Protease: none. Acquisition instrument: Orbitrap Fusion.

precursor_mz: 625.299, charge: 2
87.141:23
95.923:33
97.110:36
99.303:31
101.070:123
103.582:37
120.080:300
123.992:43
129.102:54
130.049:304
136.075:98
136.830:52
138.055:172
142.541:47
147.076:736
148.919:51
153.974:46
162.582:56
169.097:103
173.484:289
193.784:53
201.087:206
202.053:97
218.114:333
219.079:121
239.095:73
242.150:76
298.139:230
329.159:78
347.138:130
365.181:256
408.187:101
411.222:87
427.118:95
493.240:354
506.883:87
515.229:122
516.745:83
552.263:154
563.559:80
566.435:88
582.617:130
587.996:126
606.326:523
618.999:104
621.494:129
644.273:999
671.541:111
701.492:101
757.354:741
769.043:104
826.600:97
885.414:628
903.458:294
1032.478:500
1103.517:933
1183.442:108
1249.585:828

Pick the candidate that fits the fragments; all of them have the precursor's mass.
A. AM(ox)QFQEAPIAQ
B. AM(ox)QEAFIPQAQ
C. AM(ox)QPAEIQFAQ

Answer: C
Match counts for b and y ions: 7 for A, 7 for B and 14 for C.

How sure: 0.99
Identified fragments:
| m/z | ion |
|---|---|
| 147.08 | y1 +Q |
| 218.11 | y2 +A |
| 365.18 | y3 +F |
| 493.24 | y4 +Q |
| 606.33 | y5 +I |
| 903.46 | y8 +PAE |
| 219.08 | b2 +AM(ox) |
| 347.14 | b3 +Q |
| 515.23 | b5 +PA |
| 644.27 | b6 +E |
| 757.35 | b7 +I |
| 885.41 | b8 +Q |
| 1032.48 | b9 +F |
| 1103.52 | b10 +A |
| 130.05 | y1-NH3 |
| 201.09 | y2-NH3 |
| 1249.59 | precursor |
| 169.10 | int. PA |
| 242.15 | int. IQ |
| 298.14 | int. PAE |
| 411.22 | int. PAEI |
| 101.07 | Imm-Q |
| 120.08 | Imm-F |